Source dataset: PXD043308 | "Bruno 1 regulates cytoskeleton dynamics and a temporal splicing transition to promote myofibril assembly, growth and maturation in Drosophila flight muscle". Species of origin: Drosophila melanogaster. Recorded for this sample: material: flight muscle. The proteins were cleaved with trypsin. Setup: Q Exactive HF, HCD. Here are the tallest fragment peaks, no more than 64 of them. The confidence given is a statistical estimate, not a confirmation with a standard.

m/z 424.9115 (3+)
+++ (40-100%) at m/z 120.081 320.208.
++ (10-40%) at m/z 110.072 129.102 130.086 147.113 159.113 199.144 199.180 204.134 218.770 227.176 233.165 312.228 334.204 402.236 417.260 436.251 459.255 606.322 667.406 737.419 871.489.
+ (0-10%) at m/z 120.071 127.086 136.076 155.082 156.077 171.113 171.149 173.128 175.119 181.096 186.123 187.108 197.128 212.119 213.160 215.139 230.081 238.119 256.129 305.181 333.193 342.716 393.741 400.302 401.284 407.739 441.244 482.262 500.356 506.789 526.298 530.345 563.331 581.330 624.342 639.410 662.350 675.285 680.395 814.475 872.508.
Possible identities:
- FIRIHFGPTGK: 99%
Monoisotopic mass: 1271.7139 Da | Mass error: -0.9 ppm | Share of listed intensity explained: 56% | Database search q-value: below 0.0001 | Order not fixed by the main ion series: none
Assigned peaks: imm. H 110.072; imm. F 120.081; int. GP-CO 127.086; y1-H2O+ 129.102; y1-NH3+ 130.086; y1+ 147.113; int. GP 155.082; y2-H2O+ 186.123; y2-NH3+ 187.108; y2+ 204.134; a2+ 233.165; int. GPT-H2O 238.119; int. GPT 256.129; y3+ 305.181; b5++ 334.204; y4+ 402.236; b6++ 407.739; b3+ 417.260; b7++ 436.251; y5-H2O+ 441.244; y5+ 459.255; y9++ 506.789; b9-H2O++ 526.298; b4+ 530.345; y10++ 563.331; y6+ 606.322; a5+ 639.410; b5+ 667.406; b6+ 814.475; b7+ 871.489